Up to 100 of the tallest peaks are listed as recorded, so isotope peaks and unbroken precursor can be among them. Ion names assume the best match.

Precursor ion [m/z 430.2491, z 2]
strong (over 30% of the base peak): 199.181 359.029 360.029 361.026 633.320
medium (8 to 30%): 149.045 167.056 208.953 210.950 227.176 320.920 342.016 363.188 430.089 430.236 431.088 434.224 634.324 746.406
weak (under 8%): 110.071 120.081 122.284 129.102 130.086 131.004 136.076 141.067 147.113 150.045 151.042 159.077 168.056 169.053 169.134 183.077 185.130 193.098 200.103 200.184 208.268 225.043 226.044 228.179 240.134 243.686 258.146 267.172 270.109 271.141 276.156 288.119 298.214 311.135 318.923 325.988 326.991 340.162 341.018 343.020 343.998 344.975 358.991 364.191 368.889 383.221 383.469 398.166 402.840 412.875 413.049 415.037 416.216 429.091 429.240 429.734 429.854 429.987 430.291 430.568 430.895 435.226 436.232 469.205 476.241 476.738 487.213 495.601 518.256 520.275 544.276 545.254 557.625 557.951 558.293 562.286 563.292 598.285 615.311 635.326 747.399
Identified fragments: 147.113: y1, 276.156: y2, 363.188: y3, 434.224: y4, 562.286: y5, 633.320: y6, 746.406: y7, 227.176: b2, 298.214: b3, 129.102: y1-H2O, 130.086: y1-NH3, 258.146: y2-H2O, 416.216: y4-H2O, 544.276: y5-H2O, 545.254: y5-NH3, 615.311: y6-H2O, 199.181: a2, 270.109: int. ASE-H2O, 271.141: int. AQA, 288.119: int. ASE, 200.184: a2 M+1, 228.179: b2 M+1, 364.191: y3 M+1, 435.226: y4 M+1, 563.292: y5 M+1, 634.324: y6 M+1, 635.326: y6 M+2
Candidate peptides: {"LIAQASEK": "near certain, 99%"}
Mods: none | Molecular formula: C37H66N10O13 | Calculated monoisotopic mass: 858.4811 Da | Mass error: +3.0 ppm | Explained intensity: 39% | Backbone bonds with an ion: 7 of 7 | From protein: Insulin-like peptide INSL6 (INSL6, Q9Y581) | Position in protein: 64-71 | Organism: Homo sapiens | Measured neutral mass: 858.484 Da

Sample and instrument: The sample analysed here came from Homo sapiens. The sample was digested using trypsin. Method used for fragmentation: HCD.